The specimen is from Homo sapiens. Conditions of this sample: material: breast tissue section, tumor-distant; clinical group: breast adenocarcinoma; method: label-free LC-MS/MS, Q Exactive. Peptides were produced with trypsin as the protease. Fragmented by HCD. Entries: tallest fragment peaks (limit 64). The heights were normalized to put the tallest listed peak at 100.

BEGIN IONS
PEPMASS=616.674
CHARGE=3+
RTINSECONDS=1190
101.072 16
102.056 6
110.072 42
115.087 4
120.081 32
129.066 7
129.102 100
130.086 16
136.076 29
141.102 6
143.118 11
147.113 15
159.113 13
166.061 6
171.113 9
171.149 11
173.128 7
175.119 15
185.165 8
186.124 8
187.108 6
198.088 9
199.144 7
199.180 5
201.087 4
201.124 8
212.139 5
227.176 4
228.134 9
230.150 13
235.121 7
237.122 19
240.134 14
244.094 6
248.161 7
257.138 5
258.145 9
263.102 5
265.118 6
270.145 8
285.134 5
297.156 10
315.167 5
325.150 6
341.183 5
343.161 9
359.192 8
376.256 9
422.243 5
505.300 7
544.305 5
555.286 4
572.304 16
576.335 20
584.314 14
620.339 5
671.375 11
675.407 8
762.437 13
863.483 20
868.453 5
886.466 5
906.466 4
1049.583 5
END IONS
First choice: TKENVVQSVTSVAEKTK, probability 99%
PTMs: none
Share of listed intensity explained: 53%
Bonds covered: 15 of 16
Protein match: Gamma-synuclein (SNCG, O76070)
Organism: Homo sapiens
Stretches of unproven order: T1-K2
Ions assigned: {"immonium Q": 101.072, "immonium E": 102.056, "y1-H2O": 129.102, "y1-NH3": 130.086, "y1": 147.113, "b2-H2O": 212.139, "b2": 230.150, "b4++": 237.122, "int SVA-H2O": 240.134, "y2": 248.161, "int SVA": 258.145, "int VQS-H2O": 297.156, "int VQS": 315.167, "int ENV-H2O": 325.150, "b3-H2O": 341.183, "int ENV": 343.161, "b3": 359.192, "y3": 376.256, "y4": 505.300, "b5": 572.304, "y5": 576.335, "b6": 671.375, "y6": 675.407, "y7": 762.437, "y8": 863.483, "b8-H2O": 868.453, "b8": 886.466, "y10": 1049.583}